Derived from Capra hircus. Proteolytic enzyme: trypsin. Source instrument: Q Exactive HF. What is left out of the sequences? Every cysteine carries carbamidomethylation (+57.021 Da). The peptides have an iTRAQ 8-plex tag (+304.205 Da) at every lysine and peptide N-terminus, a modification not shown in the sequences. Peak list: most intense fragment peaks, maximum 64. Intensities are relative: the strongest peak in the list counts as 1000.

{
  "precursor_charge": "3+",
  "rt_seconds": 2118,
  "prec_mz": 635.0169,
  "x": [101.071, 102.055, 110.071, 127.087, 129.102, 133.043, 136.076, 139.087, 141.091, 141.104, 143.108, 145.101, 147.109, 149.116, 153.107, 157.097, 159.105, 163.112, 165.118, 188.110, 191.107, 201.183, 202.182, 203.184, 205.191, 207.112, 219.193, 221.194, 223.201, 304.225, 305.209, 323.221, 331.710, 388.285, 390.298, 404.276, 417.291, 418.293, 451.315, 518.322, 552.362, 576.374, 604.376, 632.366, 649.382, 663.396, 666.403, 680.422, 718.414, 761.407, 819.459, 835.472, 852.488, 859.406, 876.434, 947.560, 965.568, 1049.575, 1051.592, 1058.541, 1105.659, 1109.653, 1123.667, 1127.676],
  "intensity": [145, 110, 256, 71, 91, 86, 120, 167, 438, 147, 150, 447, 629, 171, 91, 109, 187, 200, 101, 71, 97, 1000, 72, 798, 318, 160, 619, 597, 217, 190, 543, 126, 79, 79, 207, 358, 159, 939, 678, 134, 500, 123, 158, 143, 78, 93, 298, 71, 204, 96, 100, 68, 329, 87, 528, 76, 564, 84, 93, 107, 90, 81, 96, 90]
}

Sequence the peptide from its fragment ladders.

The precursor's neutral mass is 1902.029 Da, given m/z 635.0169 and charge 3+.

Stepping through the y ions from the C-terminus, beginning from water plus a proton (19.018):
y1 451.315: +432.297 = K(+304.21)
y2 552.362: +101.047 = T
y3 680.422: +128.060 = Q
Beyond the last y ion, up to the whole peptide (MH+): 1222.61 = unidentified residues

The b ions, taken from the N-terminus, build up from a proton (1.007):
b1 404.276: +403.269 = V with the terminal +304.21
b2 518.322: +114.046 = N
b3 632.366: +114.044 = N
b4 761.407: +129.041 = E
b5 876.434: +115.027 = D

Joining the ladders at b 876.434 and y 680.422: 347.19 = unidentified residues

Together the steps give VNNED[347.19 Da]QTK, with each open stretch written as its mass.

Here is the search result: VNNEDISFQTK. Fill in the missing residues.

ISF weighs 347.185, for the gap of 347.19.
Its calculated mass is 1902.031 Da, and the precursor gives 1902.029.

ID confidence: 0.99
Annotation:
y(1) 451.315
whole tag 305.209
b(5) 876.434
y(2) 552.362
b(1) 404.276
a(3) 604.376
Q immonium 101.071
b(3) 632.366
b(2) 518.322
E immonium 102.055
b(7)-H2O 1058.541
b(4) 761.407
y(3)-NH3 663.396
b(5)-NH3 859.406
y(3)-H2O²⁺ 331.710
y(3) 680.422